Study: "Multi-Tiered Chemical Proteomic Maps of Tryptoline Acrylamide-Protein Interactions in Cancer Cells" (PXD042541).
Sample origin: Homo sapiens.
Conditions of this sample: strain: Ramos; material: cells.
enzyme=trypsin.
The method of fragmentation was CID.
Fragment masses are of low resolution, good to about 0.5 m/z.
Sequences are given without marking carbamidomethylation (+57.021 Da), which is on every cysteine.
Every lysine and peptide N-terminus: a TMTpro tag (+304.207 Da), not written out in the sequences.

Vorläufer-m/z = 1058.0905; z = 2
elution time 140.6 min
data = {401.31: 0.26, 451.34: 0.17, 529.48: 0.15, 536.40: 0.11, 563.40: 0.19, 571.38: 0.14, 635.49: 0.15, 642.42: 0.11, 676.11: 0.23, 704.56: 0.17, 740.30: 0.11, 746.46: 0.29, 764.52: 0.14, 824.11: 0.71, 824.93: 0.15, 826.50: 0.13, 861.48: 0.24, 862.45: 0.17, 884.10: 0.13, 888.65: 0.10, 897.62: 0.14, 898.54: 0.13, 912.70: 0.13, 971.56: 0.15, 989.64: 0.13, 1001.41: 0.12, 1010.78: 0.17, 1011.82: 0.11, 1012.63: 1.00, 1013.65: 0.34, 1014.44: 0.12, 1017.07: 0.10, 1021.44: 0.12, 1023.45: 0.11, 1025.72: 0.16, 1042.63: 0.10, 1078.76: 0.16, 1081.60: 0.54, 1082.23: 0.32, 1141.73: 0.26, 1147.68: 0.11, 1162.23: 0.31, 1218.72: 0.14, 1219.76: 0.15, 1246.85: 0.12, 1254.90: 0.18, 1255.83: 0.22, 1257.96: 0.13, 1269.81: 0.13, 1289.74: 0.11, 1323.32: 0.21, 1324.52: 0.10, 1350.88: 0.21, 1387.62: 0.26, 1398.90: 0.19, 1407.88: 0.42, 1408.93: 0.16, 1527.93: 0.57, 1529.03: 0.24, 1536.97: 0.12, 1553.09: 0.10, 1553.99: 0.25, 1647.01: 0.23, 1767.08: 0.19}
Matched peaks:
mz,ion
451.34,y1
563.40,b2
642.42,b3-H2O
826.50,y4
861.48,b5
862.45,b5 isotope
897.62,y5
1010.78,y6
1011.82,y6 isotope
1218.72,b8
1254.90,y8
1289.74,b9
1350.88,y9-H2O
1553.09,y11
1647.01,b12-H2O
Ranking:
1. EEPSNPFLAFVEK (prob. 90%)
Formula: C86[13C]14H153N17[15N]4O28 | Precursor error: +5.6 ppm | Cleavages seen: 6 of 12 | Precursor neutral mass: 2114.166 Da | Residues whose order the peaks leave open: E1-E2, P3-N5, P6-F7, F10-E12